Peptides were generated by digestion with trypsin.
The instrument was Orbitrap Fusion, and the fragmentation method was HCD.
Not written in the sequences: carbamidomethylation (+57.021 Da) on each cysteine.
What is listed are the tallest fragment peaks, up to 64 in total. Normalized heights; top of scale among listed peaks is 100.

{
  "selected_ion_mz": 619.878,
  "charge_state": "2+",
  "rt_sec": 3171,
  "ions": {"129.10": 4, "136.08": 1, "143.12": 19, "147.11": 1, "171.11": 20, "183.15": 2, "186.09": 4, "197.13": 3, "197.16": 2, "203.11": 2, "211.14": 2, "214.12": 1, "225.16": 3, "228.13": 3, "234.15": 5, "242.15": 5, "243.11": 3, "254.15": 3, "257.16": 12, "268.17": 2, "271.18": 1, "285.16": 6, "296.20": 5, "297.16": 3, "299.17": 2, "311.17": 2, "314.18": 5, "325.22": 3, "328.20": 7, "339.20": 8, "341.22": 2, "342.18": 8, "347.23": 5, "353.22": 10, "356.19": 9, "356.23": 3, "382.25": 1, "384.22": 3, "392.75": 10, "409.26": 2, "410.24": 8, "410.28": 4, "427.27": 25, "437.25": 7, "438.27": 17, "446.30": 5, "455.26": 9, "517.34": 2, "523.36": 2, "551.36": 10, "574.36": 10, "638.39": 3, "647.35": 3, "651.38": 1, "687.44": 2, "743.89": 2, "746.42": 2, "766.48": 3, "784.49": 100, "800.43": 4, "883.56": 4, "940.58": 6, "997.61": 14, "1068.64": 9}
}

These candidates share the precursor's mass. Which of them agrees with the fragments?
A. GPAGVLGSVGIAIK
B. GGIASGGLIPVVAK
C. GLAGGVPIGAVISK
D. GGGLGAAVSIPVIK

Candidate C. Compare the matched b and y ions: 2 for A, 4 for B, 18 for C and 3 for D.

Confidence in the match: firm, 99%
Peak annotations:
y1: 147.11
y2: 234.15
y3: 347.23
y4: 446.30
y5: 517.34
y6: 574.36
y7: 687.44
y8: 784.49
y8^2: 392.75
y9: 883.56
y10: 940.58
y11: 997.61
y12: 1068.64
b2: 171.11
b3: 242.15
b4: 299.17
b5: 356.19
b6: 455.26
y1-18: 129.10
y8-18: 766.48
b6-18: 437.25
a2: 143.12
a4: 271.18
a5: 328.20
a6: 427.27
internal PI-28: 183.15
internal AGG: 186.09
internal VP: 197.13
internal PI: 211.14
internal GGV: 214.12
internal GAV: 228.13
internal GVP: 254.15
internal PIG: 268.17
internal AGGV: 285.16
internal GGVP: 311.17
internal PIGA: 339.20
internal IGAV: 341.22
internal PIGAV: 438.27
internal PIGAVI: 551.36